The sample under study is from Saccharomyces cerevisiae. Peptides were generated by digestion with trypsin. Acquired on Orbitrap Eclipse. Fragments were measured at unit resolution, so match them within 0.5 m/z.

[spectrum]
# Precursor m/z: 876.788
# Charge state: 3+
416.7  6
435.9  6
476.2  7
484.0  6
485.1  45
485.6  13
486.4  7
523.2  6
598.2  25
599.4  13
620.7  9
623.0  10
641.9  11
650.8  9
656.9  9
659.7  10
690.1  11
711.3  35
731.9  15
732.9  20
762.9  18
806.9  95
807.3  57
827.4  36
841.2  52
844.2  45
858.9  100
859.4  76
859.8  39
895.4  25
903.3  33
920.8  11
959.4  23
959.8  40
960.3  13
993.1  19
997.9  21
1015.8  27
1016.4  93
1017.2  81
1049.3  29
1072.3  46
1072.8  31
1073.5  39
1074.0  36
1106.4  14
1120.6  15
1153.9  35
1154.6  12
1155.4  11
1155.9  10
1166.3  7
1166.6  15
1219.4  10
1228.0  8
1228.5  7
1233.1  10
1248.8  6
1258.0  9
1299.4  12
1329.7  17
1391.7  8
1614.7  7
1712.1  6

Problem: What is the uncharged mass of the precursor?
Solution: Result 2627.342 Da; calc: (m/z − 1.00728) × 3.

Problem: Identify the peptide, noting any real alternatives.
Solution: HFFNLDEIPSVYNDLLLLYFR
Reliability: 99%

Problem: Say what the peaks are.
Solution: [(485.1, "y3"), (598.2, "y4"), (650.8, "b11++"), (711.3, "y5"), (731.9, "b12++"), (806.9, "y13++"), (903.3, "b7"), (959.8, "b16++"), (1015.8, "b17++"), (1016.4, "b8"), (1072.3, "b18++"), (1153.9, "b19++"), (1166.6, "y9"), (1228.0, "b20++"), (1299.4, "b11"), (1329.7, "y10")]